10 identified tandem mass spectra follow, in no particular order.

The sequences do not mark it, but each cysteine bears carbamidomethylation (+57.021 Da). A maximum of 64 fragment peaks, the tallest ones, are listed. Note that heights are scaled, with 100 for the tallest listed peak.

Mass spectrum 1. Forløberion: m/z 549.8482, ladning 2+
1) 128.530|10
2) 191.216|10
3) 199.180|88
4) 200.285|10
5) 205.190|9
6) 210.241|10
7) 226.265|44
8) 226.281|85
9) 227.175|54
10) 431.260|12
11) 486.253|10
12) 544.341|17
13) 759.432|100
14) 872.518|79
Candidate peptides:
  LLLSQLQGVK, 90%
Mods: none
Formula: C50H91N13O14
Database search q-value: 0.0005
From protein: CTLH domain-containing protein (CHLRE_03g144867v5, A0A2K3DV87)
Residues: 93-102
Neutral mass: 1097.682 Da
Order not fixed by the main ion series: S4-Q5, Q7-K10
Fragment matches: 199.180 = a2 | 227.175 = b2 | 431.260 = y4 | 544.341 = y5 | 759.432 = y7 | 872.518 = y8

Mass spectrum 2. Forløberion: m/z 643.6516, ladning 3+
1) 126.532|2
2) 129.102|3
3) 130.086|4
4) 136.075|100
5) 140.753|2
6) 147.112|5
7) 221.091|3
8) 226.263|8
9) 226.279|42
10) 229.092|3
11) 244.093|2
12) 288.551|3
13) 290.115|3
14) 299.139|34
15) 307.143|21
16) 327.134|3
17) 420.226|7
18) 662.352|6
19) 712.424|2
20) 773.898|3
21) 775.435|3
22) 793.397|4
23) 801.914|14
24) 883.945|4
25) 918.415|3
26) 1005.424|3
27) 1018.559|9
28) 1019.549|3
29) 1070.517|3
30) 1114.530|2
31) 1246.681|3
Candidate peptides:
  YYGGNENIDKIELLCK, 90%
Mods: only the fixed ones
Formula: C85H133N21O28S
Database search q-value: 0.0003
From protein: Serine hydroxymethyltransferase (CHLRE_06g293950v5, A0A2K3DQH9)
Residues: 84-99
Neutral mass: 1927.933 Da
Order not fixed by the main ion series: G3-I8, D9-K10, E12-L13
Fragment matches: 129.102 = y1-H2O | 130.086 = y1-NH3 | 136.075 = Y immonium | 147.112 = y1 | 221.091 = internal YG | 229.092 = internal GGN | 244.093 = internal NE | 290.115 = y2-NH3 | 299.139 = a2 | 307.143 = y2 | 327.134 = b2 | 420.226 = y3 | 662.352 = y5 | 775.435 = y6 | 793.397 = y14-NH3 2+ | 801.914 = y14 2+ | 1018.559 = y8

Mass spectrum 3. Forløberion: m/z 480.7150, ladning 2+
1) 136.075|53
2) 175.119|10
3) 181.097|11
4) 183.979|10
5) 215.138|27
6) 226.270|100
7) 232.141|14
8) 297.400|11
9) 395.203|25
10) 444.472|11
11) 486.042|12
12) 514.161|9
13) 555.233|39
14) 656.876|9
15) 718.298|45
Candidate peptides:
  ELYCYGR, 99%
Mods: only the fixed ones
Formula: C42H61N11O13S
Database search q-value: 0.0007
From protein: Uncharacterized protein (CHLRE_14g630847v5, A8IUU3)
Residues: 270-276
Neutral mass: 959.415 Da
Order not fixed by the main ion series: E1-L2
Fragment matches: 136.075 = Y immonium | 175.119 = y1 | 215.138 = a2 | 232.141 = y2 | 395.203 = y3 | 555.233 = y4 | 718.298 = y5

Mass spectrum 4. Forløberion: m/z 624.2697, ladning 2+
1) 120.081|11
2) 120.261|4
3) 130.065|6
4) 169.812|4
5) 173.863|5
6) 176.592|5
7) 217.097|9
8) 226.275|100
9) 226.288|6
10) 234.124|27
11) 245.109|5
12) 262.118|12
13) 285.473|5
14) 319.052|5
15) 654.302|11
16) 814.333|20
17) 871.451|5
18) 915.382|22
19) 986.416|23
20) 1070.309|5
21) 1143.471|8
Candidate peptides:
  NFATCATFCR, 90%
Mods: only the fixed ones
Formula: C52H78N16O16S2
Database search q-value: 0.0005
From protein: Coatomer subunit alpha (CHLRE_13g565850v5, A0A2K3CZA0)
Residues: 1137-1146
Neutral mass: 1246.525 Da
Order not fixed by the main ion series: N1-F2, A6-R10
Fragment matches: 120.081 = F immonium | 234.124 = a2 | 262.118 = b2 | 654.302 = y5 | 814.333 = y6 | 915.382 = y7 | 986.416 = y8

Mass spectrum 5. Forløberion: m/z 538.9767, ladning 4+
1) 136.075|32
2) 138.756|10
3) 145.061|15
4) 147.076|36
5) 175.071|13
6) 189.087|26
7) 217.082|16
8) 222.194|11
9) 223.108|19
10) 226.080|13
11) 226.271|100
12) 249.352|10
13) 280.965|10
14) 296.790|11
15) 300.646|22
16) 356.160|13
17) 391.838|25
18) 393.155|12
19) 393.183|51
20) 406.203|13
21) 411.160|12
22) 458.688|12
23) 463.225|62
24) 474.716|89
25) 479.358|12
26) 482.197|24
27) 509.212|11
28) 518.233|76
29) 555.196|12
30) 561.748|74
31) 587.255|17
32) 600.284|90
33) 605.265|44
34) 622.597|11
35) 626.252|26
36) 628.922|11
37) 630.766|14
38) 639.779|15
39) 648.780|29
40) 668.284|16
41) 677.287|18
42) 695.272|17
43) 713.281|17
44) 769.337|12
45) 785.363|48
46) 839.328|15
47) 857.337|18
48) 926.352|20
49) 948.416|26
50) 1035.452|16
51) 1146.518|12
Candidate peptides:
  SEQHGSSSGSSSSYGQHGSGSR, 99%
Mods: none
Formula: C82H125N31O38
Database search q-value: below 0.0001
From protein: Hornerin (HRNR, Q86YZ3)
Residues: 970-991
Neutral mass: 2151.878 Da
Order not fixed by the main ion series: S1-E2, Q3-H4, G5-S6, G15-Q16, S19-R22
Fragment matches: 136.075 = Y immonium | 145.061 = internal GS | 147.076 = internal SS-CO | 175.071 = internal SS | 189.087 = a2 | 217.082 = b2 | 223.108 = y5-H2O 2+ | 300.646 = y6 2+ | 356.160 = y7-NH3 2+ | 393.183 = y8 2+ | 406.203 = y4 | 463.225 = y5 | 474.716 = y9 2+ | 482.197 = b4 | 518.233 = y10 2+ | 561.748 = y11 2+ | 600.284 = y6 | 605.265 = y12 2+ | 626.252 = b6 | 639.779 = y13-H2O 2+ | 648.780 = y13 2+ | 668.284 = y14-H2O 2+ | 677.287 = y14 2+ | 695.272 = b7-H2O | 713.281 = b7 | 785.363 = y8 | 839.328 = b9-H2O | 857.337 = b9 | 926.352 = b10-H2O | 948.416 = y9 | 1035.452 = y10

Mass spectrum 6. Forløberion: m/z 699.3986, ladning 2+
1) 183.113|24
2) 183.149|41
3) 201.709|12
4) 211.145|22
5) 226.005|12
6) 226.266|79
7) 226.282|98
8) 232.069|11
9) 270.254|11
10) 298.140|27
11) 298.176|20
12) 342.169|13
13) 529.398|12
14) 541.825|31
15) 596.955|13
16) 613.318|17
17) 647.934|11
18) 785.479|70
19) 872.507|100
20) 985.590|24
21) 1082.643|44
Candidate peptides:
  LSDPISPVSEILK, 90%
Mods: none
Formula: C63H108N14O21
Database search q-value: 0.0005
From protein: CP-type G domain-containing protein (CHLRE_12g533050v5, A0A2K3D4Y7)
Residues: 374-386
Neutral mass: 1396.783 Da
Order not fixed by the main ion series: L1-D3, P7-K13
Fragment matches: 183.113 = b2-H2O | 183.149 = internal PI-CO | 211.145 = internal PI | 298.140 = b3-H2O | 298.176 = internal PIS | 541.825 = y10 2+ | 613.318 = b6 | 785.479 = y7 | 872.507 = y8 | 985.590 = y9 | 1082.643 = y10

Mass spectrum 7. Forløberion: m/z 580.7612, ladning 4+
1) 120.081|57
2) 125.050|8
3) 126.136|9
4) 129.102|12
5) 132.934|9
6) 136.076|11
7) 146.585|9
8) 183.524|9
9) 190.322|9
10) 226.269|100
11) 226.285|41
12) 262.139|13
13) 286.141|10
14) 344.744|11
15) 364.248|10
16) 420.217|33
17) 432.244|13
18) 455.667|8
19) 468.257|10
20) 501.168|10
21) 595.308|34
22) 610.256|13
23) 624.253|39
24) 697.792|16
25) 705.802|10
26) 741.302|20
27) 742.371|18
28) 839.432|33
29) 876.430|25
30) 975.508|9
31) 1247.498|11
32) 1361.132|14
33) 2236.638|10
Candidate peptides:
  KDEDREDETEFSPFYGIDK, 90%
Mods: none
Formula: C101H146N24O39
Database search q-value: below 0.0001
From protein: Coatomer subunit gamma (CHLRE_06g310750v5, A0A2K3DRN1)
Residues: 18-36
Neutral mass: 2319.016 Da
Order not fixed by the main ion series: K1-E10, G16-I17, D18-K19
Fragment matches: 120.081 = F immonium | 129.102 = y1-H2O | 136.076 = Y immonium | 262.139 = y2 | 286.141 = internal GID | 420.217 = y7 2+ | 432.244 = y4 | 595.308 = y5 | 624.253 = b10 2+ | 697.792 = b11 2+ | 741.302 = b12 2+ | 742.371 = y6 | 839.432 = y7 | 1247.498 = b10

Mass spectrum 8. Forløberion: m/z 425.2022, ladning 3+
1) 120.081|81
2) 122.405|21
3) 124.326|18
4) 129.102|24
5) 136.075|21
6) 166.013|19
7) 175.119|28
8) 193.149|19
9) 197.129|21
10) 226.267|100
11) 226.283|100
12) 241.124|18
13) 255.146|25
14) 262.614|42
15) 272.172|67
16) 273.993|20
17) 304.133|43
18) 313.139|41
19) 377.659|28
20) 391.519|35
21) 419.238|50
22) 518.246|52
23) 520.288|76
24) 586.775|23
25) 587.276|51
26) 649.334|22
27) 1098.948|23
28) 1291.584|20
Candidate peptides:
  THRDDETFPR, 99%
Mods: none
Formula: C53H80N18O19
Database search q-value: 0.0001
From protein: Uncharacterized protein (CHLRE_08g365692v5, A0A2K3DGU2)
Residues: 304-313
Neutral mass: 1272.585 Da
Order not fixed by the main ion series: R3-D5
Fragment matches: 120.081 = F immonium | 175.119 = y1 | 255.146 = y2-NH3 | 272.172 = y2 | 304.133 = b5-H2O 2+ | 313.139 = b5 2+ | 377.659 = b6 2+ | 391.519 = y9 3+ | 419.238 = y3 | 518.246 = y8 2+ | 520.288 = y4 | 586.775 = y9 2+ | 649.334 = y5

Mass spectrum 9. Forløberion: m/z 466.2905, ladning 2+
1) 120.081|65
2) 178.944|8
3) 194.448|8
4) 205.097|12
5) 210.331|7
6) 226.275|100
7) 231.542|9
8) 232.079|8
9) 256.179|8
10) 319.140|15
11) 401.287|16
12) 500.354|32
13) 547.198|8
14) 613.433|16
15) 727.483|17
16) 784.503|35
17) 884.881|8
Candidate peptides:
  FGNLVILR, 99%
Mods: none
Formula: C44H74N12O10
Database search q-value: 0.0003
From protein: Splicing factor 3B subunit 3 (CHLRE_08g372800v5, A0A2K3DHC5)
Residues: 1048-1055
Neutral mass: 930.566 Da
Order not fixed by the main ion series: I6-R8
Fragment matches: 120.081 = F immonium | 205.097 = b2 | 319.140 = b3 | 401.287 = y3 | 500.354 = y4 | 613.433 = y5 | 727.483 = y6 | 784.503 = y7

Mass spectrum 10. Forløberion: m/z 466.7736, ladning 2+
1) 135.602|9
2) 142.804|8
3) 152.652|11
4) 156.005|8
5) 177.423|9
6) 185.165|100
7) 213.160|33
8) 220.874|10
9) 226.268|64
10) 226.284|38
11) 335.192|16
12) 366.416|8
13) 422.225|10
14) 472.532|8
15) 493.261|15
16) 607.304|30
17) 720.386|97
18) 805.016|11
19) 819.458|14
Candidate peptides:
  LVINASTSK, 99%
Mods: none
Formula: C40H73N11O14
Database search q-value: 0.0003
From protein: DNA-directed RNA polymerase subunit beta'' (rpoC2, Q7PCJ6)
Residues: 2245-2253
Neutral mass: 931.533 Da
Order not fixed by the main ion series: T7-K9
Fragment matches: 185.165 = a2 | 213.160 = b2 | 335.192 = y3 | 422.225 = y4 | 493.261 = y5 | 607.304 = y6 | 720.386 = y7 | 819.458 = y8

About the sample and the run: The study's record names Synechocystis sp. PCC 6803 and Chlamydomonas reinhardtii. The study identifies interaction partners of the chloroplast protein VIA1 and the thylakoid remodelling factor VIPP1, using FLAG and anti-VIPP1 co-immunoprecipitation with mass spectrometry in Chlamydomonas reinhardtii under standard and high light, in wild type and via1 backgrounds, with bead-only or untagged controls. A FLAG IP of a tagged VIA1 ortholog in Synechocystis sp. PCC 6803 tests conservation. Sample conditions: extract: co-immunoprecipitation eluate, in-gel trypsin digest. Protein cleavage by trypsin. The experiment used HCD for fragmentation.